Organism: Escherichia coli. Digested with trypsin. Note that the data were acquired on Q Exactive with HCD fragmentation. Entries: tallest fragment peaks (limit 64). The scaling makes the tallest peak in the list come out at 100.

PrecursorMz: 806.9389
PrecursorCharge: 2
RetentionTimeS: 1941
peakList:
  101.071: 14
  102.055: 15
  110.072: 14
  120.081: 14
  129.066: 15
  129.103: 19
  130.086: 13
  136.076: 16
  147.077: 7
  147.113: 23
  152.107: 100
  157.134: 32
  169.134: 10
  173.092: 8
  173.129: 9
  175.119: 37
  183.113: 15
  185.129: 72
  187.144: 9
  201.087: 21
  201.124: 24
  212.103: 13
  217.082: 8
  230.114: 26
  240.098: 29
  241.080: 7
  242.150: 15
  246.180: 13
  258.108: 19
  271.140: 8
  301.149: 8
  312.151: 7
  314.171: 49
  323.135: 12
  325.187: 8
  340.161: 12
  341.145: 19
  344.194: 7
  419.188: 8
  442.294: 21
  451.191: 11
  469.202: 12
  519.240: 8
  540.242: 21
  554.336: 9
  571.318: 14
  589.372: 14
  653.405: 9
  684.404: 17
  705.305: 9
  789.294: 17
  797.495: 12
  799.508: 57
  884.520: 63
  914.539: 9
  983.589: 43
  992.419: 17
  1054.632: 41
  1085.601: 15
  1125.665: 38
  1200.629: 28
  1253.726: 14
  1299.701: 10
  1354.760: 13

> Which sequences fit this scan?
#1 IAEVDGNDPLFK[+68.0262]VK - very likely

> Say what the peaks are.
* 102.06 = immonium E
* 120.08 = immonium F
* 129.10 = y1-H2O
* 130.09 = y1-NH3
* 147.11 = y1
* 157.13 = a2
* 185.13 = b2
* 246.18 = y2
* 314.17 = b3
* 554.34 = int PLFK[+68.0262]
* 589.37 = y4
* 653.41 = int PLFK[+68.0262]V
* 799.51 = y6
* 914.54 = y7
* 1085.60 = y9
* 1200.63 = y10
* 1299.70 = y11

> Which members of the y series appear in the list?
y1, y2, y4, y6, y7, y9, y10 and y11.

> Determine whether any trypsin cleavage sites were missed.
No missed sites.